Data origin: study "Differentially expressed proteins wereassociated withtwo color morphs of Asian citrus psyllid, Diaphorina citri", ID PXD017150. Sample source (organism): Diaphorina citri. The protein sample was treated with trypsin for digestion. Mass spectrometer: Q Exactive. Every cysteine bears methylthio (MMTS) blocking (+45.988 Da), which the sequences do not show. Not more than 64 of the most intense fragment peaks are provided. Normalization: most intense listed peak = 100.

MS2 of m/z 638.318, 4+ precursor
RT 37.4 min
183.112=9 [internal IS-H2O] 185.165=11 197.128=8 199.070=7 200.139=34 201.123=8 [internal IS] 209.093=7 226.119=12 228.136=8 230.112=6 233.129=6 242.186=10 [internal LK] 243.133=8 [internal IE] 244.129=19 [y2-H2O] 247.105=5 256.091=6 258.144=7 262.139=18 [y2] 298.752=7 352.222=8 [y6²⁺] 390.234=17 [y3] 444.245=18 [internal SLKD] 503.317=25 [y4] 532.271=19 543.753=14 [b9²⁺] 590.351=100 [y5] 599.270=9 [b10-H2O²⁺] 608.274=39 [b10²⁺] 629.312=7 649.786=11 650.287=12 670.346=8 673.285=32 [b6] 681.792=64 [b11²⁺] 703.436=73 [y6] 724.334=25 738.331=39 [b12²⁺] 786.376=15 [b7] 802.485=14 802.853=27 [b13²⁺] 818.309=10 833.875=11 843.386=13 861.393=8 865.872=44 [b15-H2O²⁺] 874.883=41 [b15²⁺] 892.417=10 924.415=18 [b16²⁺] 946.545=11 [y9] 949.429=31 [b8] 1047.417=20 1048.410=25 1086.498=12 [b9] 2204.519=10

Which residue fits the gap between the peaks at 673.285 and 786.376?
The two peaks differ by 113.091; this matches leucine or isoleucine (L/I), residue mass 113.084.

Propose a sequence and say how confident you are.
TREGNDLYHEM[Oxidation]IESGVISLKDK (0.99)

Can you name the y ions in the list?
y2, y3, y4, y5, y6 and y9.

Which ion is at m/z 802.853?
What appears at m/z 802.853 is b13²⁺, namely the first 13 residues (TREGNDLYHEMIE), charge 2+.

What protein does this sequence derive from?
H(+)-transporting two-sector ATPase (LOC103506594, A0A1S3CWJ4), residues 233 to 254.

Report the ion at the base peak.
At m/z 590.351: y5, corresponding to the last 5 residues (SLKDK), charge 1+.